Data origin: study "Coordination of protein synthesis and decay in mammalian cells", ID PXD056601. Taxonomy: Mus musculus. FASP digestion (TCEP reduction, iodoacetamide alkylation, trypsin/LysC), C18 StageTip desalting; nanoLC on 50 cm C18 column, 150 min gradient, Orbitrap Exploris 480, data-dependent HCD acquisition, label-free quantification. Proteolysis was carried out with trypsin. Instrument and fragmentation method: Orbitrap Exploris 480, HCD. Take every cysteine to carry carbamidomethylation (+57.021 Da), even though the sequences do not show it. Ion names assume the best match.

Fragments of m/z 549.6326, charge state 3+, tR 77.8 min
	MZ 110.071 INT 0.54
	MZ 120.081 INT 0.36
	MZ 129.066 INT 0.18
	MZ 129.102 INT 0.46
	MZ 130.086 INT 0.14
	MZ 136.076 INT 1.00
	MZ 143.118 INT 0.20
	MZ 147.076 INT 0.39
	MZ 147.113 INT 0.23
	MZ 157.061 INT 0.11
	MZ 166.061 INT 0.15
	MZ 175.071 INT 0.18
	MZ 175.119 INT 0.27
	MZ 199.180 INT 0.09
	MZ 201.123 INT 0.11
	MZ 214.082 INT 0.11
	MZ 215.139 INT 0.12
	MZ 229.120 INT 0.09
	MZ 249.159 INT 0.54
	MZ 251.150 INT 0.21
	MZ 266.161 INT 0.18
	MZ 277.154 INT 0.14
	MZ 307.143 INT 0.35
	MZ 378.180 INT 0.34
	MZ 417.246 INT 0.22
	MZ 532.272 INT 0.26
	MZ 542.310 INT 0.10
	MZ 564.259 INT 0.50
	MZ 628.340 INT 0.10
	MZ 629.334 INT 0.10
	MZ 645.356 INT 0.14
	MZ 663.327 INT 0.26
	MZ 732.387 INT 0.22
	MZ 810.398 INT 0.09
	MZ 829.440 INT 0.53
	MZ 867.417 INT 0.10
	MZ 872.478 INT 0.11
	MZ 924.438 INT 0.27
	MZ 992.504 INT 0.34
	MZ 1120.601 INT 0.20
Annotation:
175.119	y1 +R
417.246	y3 +LE
532.272	y4 +D
645.356	y5 +L
732.387	y6 +S
829.440	y7 +P
992.504	y8 +Y
1120.601	y9 +K
629.334	y10 2+ +H
277.154	b2 +YI
249.159	a2
201.123	int. SL
229.120	int. LD
251.150	int. IH
266.161	int. HK
542.310	int. IHKY
110.071	Imm-H
136.076	Imm-Y
Peptide call: YIIHKYPSLDLER, 99%
Mods: none; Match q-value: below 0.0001; Organism: Mus musculus; Measured neutral mass: 1645.876 Da; Residues the ladder does not order: Y1-I2, L11-E12
Another precursor seems to contribute: SSGGFVWACK (2+), giving y1 147.113, b2 175.071, y2 307.143, y3 378.180, y4 564.259, y5 663.327, y6 810.398, y7 867.417, y8 924.438